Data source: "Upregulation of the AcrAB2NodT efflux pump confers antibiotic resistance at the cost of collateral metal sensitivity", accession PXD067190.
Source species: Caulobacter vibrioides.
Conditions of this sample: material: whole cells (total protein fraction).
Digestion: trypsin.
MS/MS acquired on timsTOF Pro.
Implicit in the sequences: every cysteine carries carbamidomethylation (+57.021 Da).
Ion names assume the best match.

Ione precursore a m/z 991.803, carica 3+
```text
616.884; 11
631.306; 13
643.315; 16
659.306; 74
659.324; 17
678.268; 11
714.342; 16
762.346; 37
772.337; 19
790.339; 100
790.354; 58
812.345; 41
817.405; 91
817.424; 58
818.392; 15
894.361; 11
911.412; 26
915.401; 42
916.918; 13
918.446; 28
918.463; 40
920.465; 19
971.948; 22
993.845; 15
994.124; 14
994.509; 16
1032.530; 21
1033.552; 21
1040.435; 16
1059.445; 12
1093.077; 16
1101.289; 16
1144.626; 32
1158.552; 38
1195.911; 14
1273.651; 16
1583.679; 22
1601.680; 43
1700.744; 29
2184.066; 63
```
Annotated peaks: 817.41 y7+ | 918.46 y8+ | 1144.63 y10+ | 2184.07 y20+ | 659.31 b6+ | 1059.45 b10+ | 1601.68 b15+ | 1700.74 b16+ | 772.34 b7-H2O+ | 1583.68 b15-H2O+ | 631.31 a6+
ID: EGVEMIMPGDNAELDVELITPIAMEEK (high)
PTMs: none | Chemical formula: C127H209N29O46S3 | Theoretical neutral mass: 2972.4069 Da | Backbone bonds with an ion: 8 of 26 | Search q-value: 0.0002 | Protein: Elongation factor Tu (tufA, Q99QM0) | Observed mass: 2972.387 Da | Residues the ladder does not order: E1-I6, P8-D10, N11-D15, P21-K27